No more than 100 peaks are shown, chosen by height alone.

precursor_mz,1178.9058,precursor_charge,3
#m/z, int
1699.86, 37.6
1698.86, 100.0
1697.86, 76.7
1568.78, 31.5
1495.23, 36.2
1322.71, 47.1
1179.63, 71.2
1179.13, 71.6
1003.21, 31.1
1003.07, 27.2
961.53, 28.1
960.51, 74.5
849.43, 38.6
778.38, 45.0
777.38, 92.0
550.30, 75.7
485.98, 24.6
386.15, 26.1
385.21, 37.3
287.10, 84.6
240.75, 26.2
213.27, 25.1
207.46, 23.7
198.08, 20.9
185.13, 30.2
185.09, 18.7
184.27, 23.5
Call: NGDIFSAISSGDLLFYHPYDSFKPVVDFIDR (prob. 60%); or something else (prob. 40%)
Neutral mass: 3533.696 Da
Fragment matches: 550.30 is y4, 960.51 is y8, 1322.71 is y11, 1697.86 is y14, 849.43 is y14++, 287.10 is b3, 1698.86 is y14 isotope, 1699.86 is y14 2nd isotope

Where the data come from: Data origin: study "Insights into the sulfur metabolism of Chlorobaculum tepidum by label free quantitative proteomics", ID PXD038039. The sample derives from Chlorobaculum tepidum TLS. Conditions of this sample: material: whole cell lysate; time: 20 hours post incubation. Proteolysis was carried out with trypsin. Frag. method: HCD.